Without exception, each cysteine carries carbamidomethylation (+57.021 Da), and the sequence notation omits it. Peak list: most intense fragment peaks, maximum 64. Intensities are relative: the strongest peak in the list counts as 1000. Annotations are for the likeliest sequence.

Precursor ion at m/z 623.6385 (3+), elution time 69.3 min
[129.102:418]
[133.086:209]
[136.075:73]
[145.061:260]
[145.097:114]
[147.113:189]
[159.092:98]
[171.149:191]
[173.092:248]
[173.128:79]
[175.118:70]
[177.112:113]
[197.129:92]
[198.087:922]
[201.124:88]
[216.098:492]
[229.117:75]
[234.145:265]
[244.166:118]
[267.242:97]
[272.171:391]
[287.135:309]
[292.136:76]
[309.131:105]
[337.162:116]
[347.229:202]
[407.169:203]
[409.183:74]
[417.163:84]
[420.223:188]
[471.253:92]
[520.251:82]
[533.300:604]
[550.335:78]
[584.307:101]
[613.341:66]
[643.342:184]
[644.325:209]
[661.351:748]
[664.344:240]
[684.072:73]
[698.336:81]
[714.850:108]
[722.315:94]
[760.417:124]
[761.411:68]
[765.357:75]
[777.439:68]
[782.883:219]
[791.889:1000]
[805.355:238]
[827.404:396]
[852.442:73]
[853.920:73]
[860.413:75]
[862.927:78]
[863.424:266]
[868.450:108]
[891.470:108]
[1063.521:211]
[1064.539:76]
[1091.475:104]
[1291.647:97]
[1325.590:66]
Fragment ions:
147.113 y(1) +K
234.145 y(2) +S
347.229 y(3) +L
661.351 y(6) +QAD
760.417 y(7) +V
1063.521 y(10) +SDT
1291.647 y(12) +DL
714.850 y(13)++ +H
791.889 y(15)++ +PG
827.404 y(16)++ +A
862.927 y(17)++ +A
145.061 b(1) +[Carbamyl]-T
216.098 b(2) +A
287.135 b(3) +A
129.102 y(1)-H2O
643.342 y(6)-H2O
644.325 y(6)-NH3
782.883 y(15)-H2O++
853.920 y(17)-H2O++
198.087 b(2)-H2O
1091.475 b(11)-H2O
173.128 int. LS-CO
201.124 int. LS
229.117 int. DL
407.169 int. PGHD
520.251 int. PGHDL
Candidate peptides:
  [Carbamyl]-TAAPGHDLSDTVQADLSK - secure, 99%
Modifications: carbamylation on the N-terminus
Chemical formula: C77H125N23O31
Monoisotopic mass: 1867.8912 Da
Matched intensity: 58%
Bonds covered: 11 of 17
Source protein: Leucine-rich repeat and calponin homology domain-containing protein 1 (LRCH1, Q9Y2L9)
Residues: 89-106
Measured neutral mass: 1867.894 Da
Order not shown by the fragments: P4-G5, D7-L8, S9-T11, Q13-D15

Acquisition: The sample was sourced from Homo sapiens. Recorded for this sample: strain: U2OS; extract: His10-SUMO-2 conjugate purification (denaturing). Peptides were produced with trypsin as the protease. The experiment used HCD for fragmentation.